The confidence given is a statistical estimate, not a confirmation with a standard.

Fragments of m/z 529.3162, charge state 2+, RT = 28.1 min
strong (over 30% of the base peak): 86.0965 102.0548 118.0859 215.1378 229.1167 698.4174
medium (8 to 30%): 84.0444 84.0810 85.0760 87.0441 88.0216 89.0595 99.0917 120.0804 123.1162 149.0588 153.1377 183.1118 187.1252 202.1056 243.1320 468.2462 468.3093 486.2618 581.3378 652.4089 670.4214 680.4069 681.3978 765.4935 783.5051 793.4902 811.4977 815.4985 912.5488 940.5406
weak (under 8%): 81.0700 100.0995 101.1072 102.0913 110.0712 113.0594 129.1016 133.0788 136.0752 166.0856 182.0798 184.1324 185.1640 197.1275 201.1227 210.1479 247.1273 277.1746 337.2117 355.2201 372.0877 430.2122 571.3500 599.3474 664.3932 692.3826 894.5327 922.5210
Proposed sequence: ELSRIVLEV, 99%
Modified residues: none | Elemental formula: C47H84N12O15 | From protein: F-box only protein 31 (FBXO31, Q5XUX0) | Taxon: Homo sapiens
Fragment annotation:
| m/z | ion |
|---|---|
| 84.0444 | imm. E-H2O |
| 86.0965 | imm. L/I |
| 102.0548 | a1 |
| 118.0859 | y1 |
| 183.1118 | int. LS-H2O |
| 201.1227 | int. LS |
| 215.1378 | a2 |
| 229.1167 | y2-H2O |
| 243.1320 | b2 |
| 247.1273 | y2 |
| 486.2618 | b4 |
| 571.3500 | a5 |
| 581.3378 | b5-H2O |
| 599.3474 | b5 |
| 670.4214 | a6 |
| 680.4069 | b6-H2O |
| 698.4174 | b6 |
| 783.5051 | a7 |
| 793.4902 | b7-H2O |
| 811.4977 | b7 |
| 815.4985 | y7 |
| 912.5488 | a8 |
| 922.5210 | b8-H2O |
| 940.5406 | b8 |

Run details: Taxonomy: Homo sapiens. Recorded for this sample: material: kidney tumour tissue; clinical group: renal cell carcinoma; extract: HLA class I immunopeptides (W6/32 immunoprecipitation); fraction: 6. Enzyme field: none; sample not digested. The experiment used Q Exactive HF as its mass spectrometer.